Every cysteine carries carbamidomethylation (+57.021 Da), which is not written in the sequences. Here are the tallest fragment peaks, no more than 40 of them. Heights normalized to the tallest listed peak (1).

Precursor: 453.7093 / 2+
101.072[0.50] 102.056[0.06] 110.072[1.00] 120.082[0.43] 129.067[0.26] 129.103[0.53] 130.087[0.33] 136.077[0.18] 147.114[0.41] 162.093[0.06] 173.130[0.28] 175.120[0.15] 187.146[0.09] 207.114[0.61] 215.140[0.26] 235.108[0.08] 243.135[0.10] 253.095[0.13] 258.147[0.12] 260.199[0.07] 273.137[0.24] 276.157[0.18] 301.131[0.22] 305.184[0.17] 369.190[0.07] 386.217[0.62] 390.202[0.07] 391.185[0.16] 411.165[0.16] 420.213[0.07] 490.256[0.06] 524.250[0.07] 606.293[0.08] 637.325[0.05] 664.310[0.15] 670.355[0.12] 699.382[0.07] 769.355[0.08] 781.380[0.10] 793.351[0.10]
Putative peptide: HYWDGTK 0.99
Chemical formula: C42H55N11O12
Error: +1.0 ppm
Cleavages seen: 5 of 6
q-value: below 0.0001
Protein match: Mrs7p (MRS7, A0A1D8PCG9)
Position in protein: 118-124
Precursor neutral mass: 905.404 Da
Matched peaks:
imm H 110.072
y1-H2O 129.103
y1-NH3 130.087
imm Y 136.077
y1 147.114
a2 273.137
b2 301.131
y3 305.184
y4 420.213
y5 606.293
y6 769.355

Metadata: Species of origin: Candida albicans. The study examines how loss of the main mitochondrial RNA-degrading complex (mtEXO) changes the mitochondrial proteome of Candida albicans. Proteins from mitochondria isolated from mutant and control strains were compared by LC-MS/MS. Enzymatic digestion was performed using trypsin. Note that the data were acquired on LTQ Orbitrap Elite with HCD fragmentation.